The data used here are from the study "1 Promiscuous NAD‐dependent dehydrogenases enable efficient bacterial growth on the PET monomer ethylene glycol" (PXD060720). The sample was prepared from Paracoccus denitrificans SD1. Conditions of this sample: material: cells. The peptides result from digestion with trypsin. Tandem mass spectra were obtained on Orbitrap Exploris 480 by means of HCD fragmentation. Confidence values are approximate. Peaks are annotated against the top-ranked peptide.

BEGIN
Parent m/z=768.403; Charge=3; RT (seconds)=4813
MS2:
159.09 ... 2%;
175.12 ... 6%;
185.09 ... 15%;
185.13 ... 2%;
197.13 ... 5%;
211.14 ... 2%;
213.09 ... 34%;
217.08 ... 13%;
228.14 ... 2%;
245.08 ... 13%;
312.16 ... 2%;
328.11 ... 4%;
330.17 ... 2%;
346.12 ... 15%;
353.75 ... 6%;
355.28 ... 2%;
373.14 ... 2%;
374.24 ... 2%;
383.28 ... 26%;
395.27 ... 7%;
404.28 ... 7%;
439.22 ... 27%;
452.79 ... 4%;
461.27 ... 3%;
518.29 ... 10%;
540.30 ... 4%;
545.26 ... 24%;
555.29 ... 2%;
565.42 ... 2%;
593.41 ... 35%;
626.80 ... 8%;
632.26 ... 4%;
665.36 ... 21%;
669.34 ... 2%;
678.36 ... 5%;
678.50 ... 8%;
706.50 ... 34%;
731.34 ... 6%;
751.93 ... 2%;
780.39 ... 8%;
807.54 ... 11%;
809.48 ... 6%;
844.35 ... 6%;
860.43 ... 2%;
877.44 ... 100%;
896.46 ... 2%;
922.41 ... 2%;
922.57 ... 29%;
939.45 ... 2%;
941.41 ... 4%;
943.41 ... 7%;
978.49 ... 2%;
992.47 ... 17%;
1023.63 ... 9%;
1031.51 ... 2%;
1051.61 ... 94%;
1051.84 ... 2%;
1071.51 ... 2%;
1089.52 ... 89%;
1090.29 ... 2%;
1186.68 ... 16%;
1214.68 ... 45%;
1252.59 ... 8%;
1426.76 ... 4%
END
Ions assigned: 374.24 y4, 461.27 y5 +S, 518.29 y6 +G, 665.36 y7 +F, 780.39 y8 +D, 877.44 y9 +P, 439.22 y9(2+), 992.47 y10 +D, 1089.52 y11 +P, 545.26 y11(2+), 1252.59 y12 +Y, 626.80 y12(2+), 383.28 b3 +RLI, 593.41 b5 +PI, 706.50 b6 +I, 353.75 b6(2+), 807.54 b7 +T, 404.28 b7(2+), 922.57 b8 +D, 1051.61 b9 +E, 1214.68 b10 +Y, 1426.76 b12 +PD, 1071.51 y11-H2O, 395.27 b7-H2O(2+), 452.79 b8-H2O(2+), 355.28 a3, 565.42 a5, 678.50 a6, 1186.68 a10, 185.09 internal PD-CO, 211.14 internal IP, 213.09 internal PD, 217.08 internal TD, 228.14 internal GAV, 245.08 internal DE, 312.16 internal ITD-H2O, 328.11 internal DPD, 330.17 internal ITD, 346.12 internal TDE, 540.30 internal PIITD, 669.34 internal PIITDE
Possible identities:
1. RLIPIITDEYPDPDFGSGAVK [0.99]
Molecular formula: C105H163N25O33; Intensity explained: 90%; Bonds covered: 14 of 20; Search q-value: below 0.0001; Source protein: Valine--tRNA ligase (valS, A1B4H8); Protein's organism: Paracoccus denitrificans